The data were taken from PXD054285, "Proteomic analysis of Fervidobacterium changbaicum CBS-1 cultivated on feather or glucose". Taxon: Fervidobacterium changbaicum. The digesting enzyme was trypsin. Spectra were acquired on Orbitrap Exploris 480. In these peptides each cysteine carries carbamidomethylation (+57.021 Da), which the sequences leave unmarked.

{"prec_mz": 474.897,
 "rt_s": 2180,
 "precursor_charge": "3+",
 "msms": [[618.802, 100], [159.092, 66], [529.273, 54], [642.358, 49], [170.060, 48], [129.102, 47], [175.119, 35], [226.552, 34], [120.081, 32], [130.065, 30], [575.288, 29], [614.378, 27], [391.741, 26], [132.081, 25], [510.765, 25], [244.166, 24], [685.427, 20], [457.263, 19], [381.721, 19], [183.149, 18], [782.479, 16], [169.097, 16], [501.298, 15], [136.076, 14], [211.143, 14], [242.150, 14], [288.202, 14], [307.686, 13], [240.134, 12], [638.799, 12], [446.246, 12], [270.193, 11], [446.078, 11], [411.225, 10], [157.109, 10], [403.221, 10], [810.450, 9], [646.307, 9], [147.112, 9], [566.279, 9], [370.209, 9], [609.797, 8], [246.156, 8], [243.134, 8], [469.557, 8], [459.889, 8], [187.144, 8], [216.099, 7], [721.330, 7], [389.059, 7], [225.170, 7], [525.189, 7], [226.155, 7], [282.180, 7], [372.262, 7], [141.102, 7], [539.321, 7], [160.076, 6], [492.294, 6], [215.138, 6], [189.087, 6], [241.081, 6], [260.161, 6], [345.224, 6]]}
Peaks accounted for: y(1) +R 175.12; y(2) +A 246.16; y(3) +V 345.22; y(4) +F 492.29; y(6)++ +NR 381.72; y(7)++ +E 446.25; y(8)++ +E 510.77; y(9)++ +E 575.29; y(10)++ +S 618.80; y(1)-H2O 157.11; y(9)-H2O++ 566.28; y(10)-H2O++ 609.80; immonium F 120.08; immonium W 159.09
Best candidate: WSEEENRFVAR (confidence 0.99)
Monoisotopic mass: 1421.6688 Da; Matched intensity: 32%; Bonds covered: 9 of 10; Organism: Fervidobacterium changbaicum; Neutral mass: 1421.669 Da; Termini: one end was not made by the enzyme